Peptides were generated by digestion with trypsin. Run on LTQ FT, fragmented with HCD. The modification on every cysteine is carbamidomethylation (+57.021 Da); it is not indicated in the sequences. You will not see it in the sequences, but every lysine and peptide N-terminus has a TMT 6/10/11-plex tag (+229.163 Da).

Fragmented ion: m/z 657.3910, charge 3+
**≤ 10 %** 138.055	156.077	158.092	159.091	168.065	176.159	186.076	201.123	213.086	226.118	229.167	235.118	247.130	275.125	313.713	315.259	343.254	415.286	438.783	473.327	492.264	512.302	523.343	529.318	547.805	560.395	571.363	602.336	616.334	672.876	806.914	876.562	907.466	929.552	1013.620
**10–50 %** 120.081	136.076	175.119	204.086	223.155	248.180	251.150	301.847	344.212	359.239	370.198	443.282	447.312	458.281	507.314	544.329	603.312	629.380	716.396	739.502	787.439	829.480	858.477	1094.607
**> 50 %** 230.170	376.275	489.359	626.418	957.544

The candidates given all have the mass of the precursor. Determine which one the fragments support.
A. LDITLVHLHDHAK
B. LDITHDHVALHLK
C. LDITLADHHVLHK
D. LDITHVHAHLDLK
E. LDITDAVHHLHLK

E
Matched ions (b and y): 5 for A, 10 for B, 7 for C, 6 for D and 19 for E.

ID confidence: 0.99
Assignments: 376.275 y1 | 489.359 y2 | 626.418 y3 | 313.713 y3^2+ | 739.502 y4 | 876.562 y5 | 438.783 y5^2+ | 1013.620 y6 | 507.314 y6^2+ | 343.254 b1 | 458.281 b2 | 571.363 b3 | 787.439 b5 | 858.477 b6 | 957.544 b7 | 1094.607 b8 | 547.805 b8^2+ | 616.334 b9^2+ | 672.876 b10^2+ | 315.259 a1 | 929.552 a7 | 223.155 internal HL-CO | 247.130 internal HH-CO | 251.150 internal HL | 275.125 internal HH | 230.170 cleaved tag